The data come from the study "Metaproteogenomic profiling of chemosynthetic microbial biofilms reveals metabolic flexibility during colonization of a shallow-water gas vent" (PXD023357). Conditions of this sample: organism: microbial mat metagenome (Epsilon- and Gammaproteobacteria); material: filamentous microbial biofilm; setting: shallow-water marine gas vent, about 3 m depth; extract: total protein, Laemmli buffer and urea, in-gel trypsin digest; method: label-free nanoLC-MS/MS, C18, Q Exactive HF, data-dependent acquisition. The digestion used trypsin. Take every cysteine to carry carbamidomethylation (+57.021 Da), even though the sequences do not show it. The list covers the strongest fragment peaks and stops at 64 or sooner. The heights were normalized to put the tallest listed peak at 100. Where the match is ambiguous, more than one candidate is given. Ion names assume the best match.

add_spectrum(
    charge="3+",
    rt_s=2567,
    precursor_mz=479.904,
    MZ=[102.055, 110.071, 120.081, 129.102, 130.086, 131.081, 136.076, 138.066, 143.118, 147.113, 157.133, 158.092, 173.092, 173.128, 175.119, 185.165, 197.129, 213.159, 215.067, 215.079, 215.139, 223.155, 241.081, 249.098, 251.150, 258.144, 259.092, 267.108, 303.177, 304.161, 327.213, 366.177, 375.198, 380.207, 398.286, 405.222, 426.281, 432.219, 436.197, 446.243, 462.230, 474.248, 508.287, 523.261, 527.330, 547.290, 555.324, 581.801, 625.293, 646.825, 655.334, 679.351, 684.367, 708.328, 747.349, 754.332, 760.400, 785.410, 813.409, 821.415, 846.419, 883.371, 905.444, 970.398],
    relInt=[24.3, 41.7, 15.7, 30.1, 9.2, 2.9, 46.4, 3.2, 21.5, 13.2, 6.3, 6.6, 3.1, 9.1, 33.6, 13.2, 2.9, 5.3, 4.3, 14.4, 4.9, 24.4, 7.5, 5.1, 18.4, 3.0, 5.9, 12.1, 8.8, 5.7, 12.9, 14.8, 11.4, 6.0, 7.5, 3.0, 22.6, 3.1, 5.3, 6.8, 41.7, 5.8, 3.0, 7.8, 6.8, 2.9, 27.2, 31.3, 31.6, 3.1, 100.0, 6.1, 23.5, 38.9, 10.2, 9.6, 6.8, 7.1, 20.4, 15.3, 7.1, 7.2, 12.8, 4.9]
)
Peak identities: 175.12: y1 +R, 304.16: y2 +E, 375.20: y3 +A, 462.23: y4 +S, 625.29: y5 +Y, 754.33: y6 +E, 883.37: y7 +E, 327.21: b3 +RAV, 426.28: b4 +V, 555.32: b5 +E, 684.37: b6 +E, 813.41: b7 +E, 158.09: y1-17, 398.29: a4, 527.33: a5, 785.41: a7, 102.06: immonium E, 136.08: immonium Y
Best match: RAVVEEEYSAER (confidence 99%)
Molecular formula: C60H96N18O23 | Monoisotopic mass: 1436.6896 Da | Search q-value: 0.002 | Residues whose order the peaks leave open: R1-V3